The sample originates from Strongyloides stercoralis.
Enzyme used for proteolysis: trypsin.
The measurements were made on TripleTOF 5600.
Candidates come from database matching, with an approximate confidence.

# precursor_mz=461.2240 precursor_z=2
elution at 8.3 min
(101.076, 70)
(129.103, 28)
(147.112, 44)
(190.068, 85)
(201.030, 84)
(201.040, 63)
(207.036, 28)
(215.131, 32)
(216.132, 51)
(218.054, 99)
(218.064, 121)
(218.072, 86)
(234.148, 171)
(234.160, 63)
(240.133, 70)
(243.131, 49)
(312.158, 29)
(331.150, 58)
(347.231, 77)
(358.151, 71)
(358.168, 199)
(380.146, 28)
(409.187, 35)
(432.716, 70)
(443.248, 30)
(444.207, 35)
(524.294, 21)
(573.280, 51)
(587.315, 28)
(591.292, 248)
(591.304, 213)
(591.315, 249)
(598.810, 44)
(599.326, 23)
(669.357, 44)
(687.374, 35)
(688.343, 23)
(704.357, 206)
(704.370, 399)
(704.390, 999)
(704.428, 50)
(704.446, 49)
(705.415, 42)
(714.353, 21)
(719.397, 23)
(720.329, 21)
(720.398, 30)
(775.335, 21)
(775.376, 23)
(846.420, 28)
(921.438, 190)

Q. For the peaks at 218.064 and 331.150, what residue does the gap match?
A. The step is 113.086; leucine or isoleucine (L/I) has residue mass 113.084 and matches it.

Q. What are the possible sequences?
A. GC[Carbamidomethyl]LEDISK (prob. 99%)

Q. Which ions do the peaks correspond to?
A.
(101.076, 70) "n/a"
(129.103, 28) "y1-H2O"
(147.112, 44) "y1"
(190.068, 85) "a2"
(201.030, 84) "n/a"
(201.040, 63) "n/a"
(207.036, 28) "n/a"
(215.131, 32) "n/a"
(216.132, 51) "y2-H2O"
(218.054, 99) "n/a"
(218.064, 121) "b2"
(218.072, 86) "n/a"
(234.148, 171) "y2"
(234.160, 63) "n/a"
(240.133, 70) "n/a"
(243.131, 49) "n/a"
(312.158, 29) "n/a"
(331.150, 58) "b3"
(347.231, 77) "y3"
(358.151, 71) "n/a"
(358.168, 199) "n/a"
(380.146, 28) "n/a"
(409.187, 35) "n/a"
(432.716, 70) "y7++"
(443.248, 30) "n/a"
(444.207, 35) "n/a"
(524.294, 21) "n/a"
(573.280, 51) "n/a"
(587.315, 28) "n/a"
(591.292, 248) "n/a"
(591.304, 213) "y5"
(591.315, 249) "n/a"
(598.810, 44) "n/a"
(599.326, 23) "n/a"
(669.357, 44) "n/a"
(687.374, 35) "y6-NH3"
(688.343, 23) "n/a"
(704.357, 206) "n/a"
(704.370, 399) "n/a"
(704.390, 999) "y6"
(704.428, 50) "n/a"
(704.446, 49) "n/a"
(705.415, 42) "n/a"
(714.353, 21) "n/a"
(719.397, 23) "n/a"
(720.329, 21) "n/a"
(720.398, 30) "n/a"
(775.335, 21) "b7"
(775.376, 23) "n/a"
(846.420, 28) "y7-H2O"
(921.438, 190) "precursor"